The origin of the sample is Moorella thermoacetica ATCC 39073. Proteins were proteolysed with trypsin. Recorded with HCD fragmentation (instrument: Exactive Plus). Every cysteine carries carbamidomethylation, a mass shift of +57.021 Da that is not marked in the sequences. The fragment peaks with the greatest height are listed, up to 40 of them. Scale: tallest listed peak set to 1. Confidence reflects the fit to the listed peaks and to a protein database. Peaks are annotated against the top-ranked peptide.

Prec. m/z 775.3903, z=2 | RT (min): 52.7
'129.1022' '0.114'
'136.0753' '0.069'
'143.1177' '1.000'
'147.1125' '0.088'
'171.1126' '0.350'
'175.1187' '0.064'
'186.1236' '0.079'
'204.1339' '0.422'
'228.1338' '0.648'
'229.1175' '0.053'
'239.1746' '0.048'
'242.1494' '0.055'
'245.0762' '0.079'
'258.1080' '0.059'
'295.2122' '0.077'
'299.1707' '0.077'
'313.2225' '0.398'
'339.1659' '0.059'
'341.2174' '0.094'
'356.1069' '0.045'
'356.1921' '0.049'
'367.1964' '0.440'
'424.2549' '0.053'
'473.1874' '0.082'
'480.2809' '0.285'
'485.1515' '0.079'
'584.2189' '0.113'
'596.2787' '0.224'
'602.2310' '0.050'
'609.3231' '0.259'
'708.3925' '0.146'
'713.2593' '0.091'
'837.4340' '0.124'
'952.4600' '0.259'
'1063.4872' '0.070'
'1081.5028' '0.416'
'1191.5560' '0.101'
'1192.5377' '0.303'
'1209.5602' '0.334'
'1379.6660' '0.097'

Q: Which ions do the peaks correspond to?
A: 147.1125 y1 +K; 204.1339 y2 +G; 367.1964 y3 +Y; 480.2809 y4 +L; 609.3231 y5 +E; 708.3925 y6 +V; 837.4340 y7 +E; 952.4600 y8 +D; 1081.5028 y9 +E; 1209.5602 y10 +Q; 1379.6660 y12 +GI; 171.1126 b2 +GL; 228.1338 b3 +G; 341.2174 b4 +I; 129.1022 y1-H2O; 186.1236 y2-H2O; 1063.4872 y9-H2O; 1191.5560 y10-H2O; 1192.5377 y10-NH3; 596.2787 y10-H2O²⁺; 143.1177 a2; 313.2225 a4; 229.1175 EV internal; 242.1494 IQ internal; 245.0762 ED internal; 258.1080 QE internal; 299.1707 GIQ internal; 473.1874 EDEV internal; 136.0753 Y immonium

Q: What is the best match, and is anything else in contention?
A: GLGIQEDEVELYGK
ID confidence: 0.99

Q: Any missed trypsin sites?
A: No missed sites.

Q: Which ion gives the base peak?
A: The peak at m/z 143.1177 belongs to a2, i.e. the first 2 residues (GL), charge 1+, minus CO.

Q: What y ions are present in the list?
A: y1, y2, y3, y4, y5, y6, y7, y8, y9, y10 and y12.